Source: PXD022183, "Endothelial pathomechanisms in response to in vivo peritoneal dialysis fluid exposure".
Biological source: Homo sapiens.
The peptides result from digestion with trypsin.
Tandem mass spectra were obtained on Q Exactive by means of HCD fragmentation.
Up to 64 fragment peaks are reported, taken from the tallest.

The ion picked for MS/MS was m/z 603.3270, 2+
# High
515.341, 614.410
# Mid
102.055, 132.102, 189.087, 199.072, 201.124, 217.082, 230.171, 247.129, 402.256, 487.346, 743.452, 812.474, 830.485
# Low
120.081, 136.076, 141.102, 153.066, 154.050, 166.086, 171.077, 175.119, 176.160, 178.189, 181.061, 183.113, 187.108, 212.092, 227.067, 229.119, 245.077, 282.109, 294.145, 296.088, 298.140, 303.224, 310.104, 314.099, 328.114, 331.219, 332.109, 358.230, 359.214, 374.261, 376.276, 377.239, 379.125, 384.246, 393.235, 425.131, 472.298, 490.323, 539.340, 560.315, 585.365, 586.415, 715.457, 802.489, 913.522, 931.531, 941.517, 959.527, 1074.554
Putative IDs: {"(+229.16)-TALVESEDL": 0.99}
Mods: a TMT 6/10/11-plex tag on the N-terminus; Calculated monoisotopic mass: 1204.6390 Da; Mass error: +0.4 ppm; Explained intensity: 83%; Bond coverage: 8 of 8; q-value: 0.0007; Source protein: Palladin (PALLD, Q8WX93); Species: Homo sapiens; Measured neutral mass: 1204.639 Da
Fragment annotation: 102.06 is imm(E) | 132.10 is y1+ | 189.09 is internal-ES-CO | 199.07 is internal-ES-H2O | 217.08 is internal-ES | 227.07 is internal-ED-H2O | 229.12 is y2-H2O+ | 230.17 is intact tag | 245.08 is internal-ED | 247.13 is y2+ | 303.22 is a1+ | 314.10 is internal-SED-H2O | 331.22 is b1+ | 332.11 is internal-SED | 374.26 is a2+ | 384.25 is b2-H2O+ | 402.26 is b2+ | 487.35 is a3+ | 515.34 is b3+ | 586.42 is a4+ | 614.41 is b4+ | 715.46 is a5+ | 743.45 is b5+ | 802.49 is a6+ | 812.47 is b6-H2O+ | 830.49 is b6+ | 931.53 is a7+ | 941.52 is b7-H2O+ | 959.53 is b7+ | 1074.55 is b8+